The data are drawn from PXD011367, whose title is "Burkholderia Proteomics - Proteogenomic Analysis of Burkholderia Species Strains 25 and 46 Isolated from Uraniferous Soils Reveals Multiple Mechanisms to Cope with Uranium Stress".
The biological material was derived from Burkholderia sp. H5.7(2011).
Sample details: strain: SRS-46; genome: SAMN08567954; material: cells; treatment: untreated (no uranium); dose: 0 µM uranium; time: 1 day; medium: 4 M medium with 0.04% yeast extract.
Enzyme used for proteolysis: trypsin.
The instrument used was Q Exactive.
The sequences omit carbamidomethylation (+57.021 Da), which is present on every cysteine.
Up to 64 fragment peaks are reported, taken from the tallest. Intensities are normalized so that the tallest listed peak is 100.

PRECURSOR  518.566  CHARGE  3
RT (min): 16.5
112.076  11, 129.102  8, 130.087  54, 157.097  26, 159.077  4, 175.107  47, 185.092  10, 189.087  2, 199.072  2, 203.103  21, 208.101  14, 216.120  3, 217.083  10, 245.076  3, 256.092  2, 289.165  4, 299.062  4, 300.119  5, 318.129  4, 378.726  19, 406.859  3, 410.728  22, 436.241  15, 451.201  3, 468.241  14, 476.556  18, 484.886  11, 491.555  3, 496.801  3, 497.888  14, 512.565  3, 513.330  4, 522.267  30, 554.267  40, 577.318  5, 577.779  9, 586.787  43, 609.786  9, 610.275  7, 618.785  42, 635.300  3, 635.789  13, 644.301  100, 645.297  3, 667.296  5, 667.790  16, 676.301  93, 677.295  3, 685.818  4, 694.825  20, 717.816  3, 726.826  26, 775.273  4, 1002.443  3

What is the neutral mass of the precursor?
It is 1552.676 Da, since (m/z − 1.00728) × 3 gives that value.

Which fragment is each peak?
577.318 y4
289.165 y4++
410.728 y6++ +KD
468.241 y7++ +D
554.267 y9++ +GD
618.785 y10++ +E
676.301 y11++ +D
451.201 y11+++
726.826 y12++ +T
484.886 y12+++
203.103 b2 +TT
318.129 b3 +D
513.330 y4-CH4SO
378.726 y6-CH4SO++
436.241 y7-CH4SO++
522.267 y9-CH4SO++
586.787 y10-CH4SO++
609.786 y10-H2O++
610.275 y10-NH3++
644.301 y11-CH4SO++
667.296 y11-H2O++
667.790 y11-NH3++
694.825 y12-CH4SO++
717.816 y12-H2O++
185.092 b2-H2O
300.119 b3-H2O
175.107 a2
512.565 prec-H2O+++
189.087 internal-TD-CO
199.072 internal-TD-H2O
217.083 internal-TD
245.076 internal-DE

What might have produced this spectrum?
TTDEGDDKDRVM[Oxidation]R
How sure: high, 99%
Other contenders: -